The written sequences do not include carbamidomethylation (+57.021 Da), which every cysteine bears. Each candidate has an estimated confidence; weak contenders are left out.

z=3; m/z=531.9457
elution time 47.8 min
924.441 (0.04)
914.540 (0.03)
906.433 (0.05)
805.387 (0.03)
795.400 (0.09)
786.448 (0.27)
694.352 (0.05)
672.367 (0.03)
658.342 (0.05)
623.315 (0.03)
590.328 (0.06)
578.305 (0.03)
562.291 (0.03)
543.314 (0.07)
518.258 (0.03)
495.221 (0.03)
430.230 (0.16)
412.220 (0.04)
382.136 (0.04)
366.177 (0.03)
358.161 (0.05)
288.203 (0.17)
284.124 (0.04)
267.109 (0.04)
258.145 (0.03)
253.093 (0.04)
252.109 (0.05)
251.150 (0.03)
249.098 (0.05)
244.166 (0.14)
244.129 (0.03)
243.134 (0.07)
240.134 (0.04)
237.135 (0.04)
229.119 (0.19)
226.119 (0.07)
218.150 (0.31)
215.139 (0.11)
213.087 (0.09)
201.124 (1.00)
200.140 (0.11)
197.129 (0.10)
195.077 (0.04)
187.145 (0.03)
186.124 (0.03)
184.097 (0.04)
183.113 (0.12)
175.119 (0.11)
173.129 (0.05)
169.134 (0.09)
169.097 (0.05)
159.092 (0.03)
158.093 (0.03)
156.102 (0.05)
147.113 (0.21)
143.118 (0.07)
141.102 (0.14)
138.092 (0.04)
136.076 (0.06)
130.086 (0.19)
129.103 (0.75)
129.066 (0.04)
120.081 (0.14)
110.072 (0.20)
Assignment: DLEIAKEHDLPDAK (prob. 99%)
Formula: C69H112N18O25; Calculated mass: 1592.8046 Da; Intensity explained: 64%; Bond coverage: 10 of 13; From protein: Outer dynein arm-docking complex subunit 4 (Odad4, Q9D4B2); Location: 344-357; Stretches of unproven order: D1-L2, A5-K6, P11-D12
What each peak is:
924.441 (0.04) y8
914.540 (0.03) ?
906.433 (0.05) y8-H2O
805.387 (0.03) ?
795.400 (0.09) y7
786.448 (0.27) ?
694.352 (0.05) ?
672.367 (0.03) ?
658.342 (0.05) y6
623.315 (0.03) ?
590.328 (0.06) ?
578.305 (0.03) ?
562.291 (0.03) y10^2+
543.314 (0.07) y5
518.258 (0.03) y9-NH3^2+
495.221 (0.03) internal EHDL
430.230 (0.16) y4
412.220 (0.04) y4-H2O
382.136 (0.04) internal EHD
366.177 (0.03) internal HDL
358.161 (0.05) b3
288.203 (0.17) ?
284.124 (0.04) internal PDA
267.109 (0.04) internal EH
258.145 (0.03) internal KE
253.093 (0.04) internal HD
252.109 (0.05) ?
251.150 (0.03) ?
249.098 (0.05) internal EH-H2O
244.166 (0.14) ?
244.129 (0.03) ?
243.134 (0.07) internal LE
240.134 (0.04) internal KE-H2O
237.135 (0.04) ?
229.119 (0.19) b2
226.119 (0.07) ?
218.150 (0.31) y2
215.139 (0.11) internal LE-CO
213.087 (0.09) internal PD
201.124 (1.00) a2
200.140 (0.11) y2-H2O
197.129 (0.10) ?
195.077 (0.04) ?
187.145 (0.03) ?
186.124 (0.03) ?
184.097 (0.04) ?
183.113 (0.12) ?
175.119 (0.11) ?
173.129 (0.05) ?
169.134 (0.09) ?
169.097 (0.05) ?
159.092 (0.03) ?
158.093 (0.03) ?
156.102 (0.05) ?
147.113 (0.21) y1
143.118 (0.07) ?
141.102 (0.14) ?
138.092 (0.04) ?
136.076 (0.06) ?
130.086 (0.19) y1-NH3
129.103 (0.75) y1-H2O
129.066 (0.04) ?
120.081 (0.14) ?
110.072 (0.20) imm(H)

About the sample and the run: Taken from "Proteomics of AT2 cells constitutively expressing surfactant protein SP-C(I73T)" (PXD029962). Source species: Mus musculus. Recorded for this sample: strain: C57BL/6J; material: isolated lung alveolar type 2 cells; genotype: wild type (WT/CreERT). The digest was prepared with trypsin. The measurements used Q Exactive HF as the mass spectrometer and HCD for fragmentation.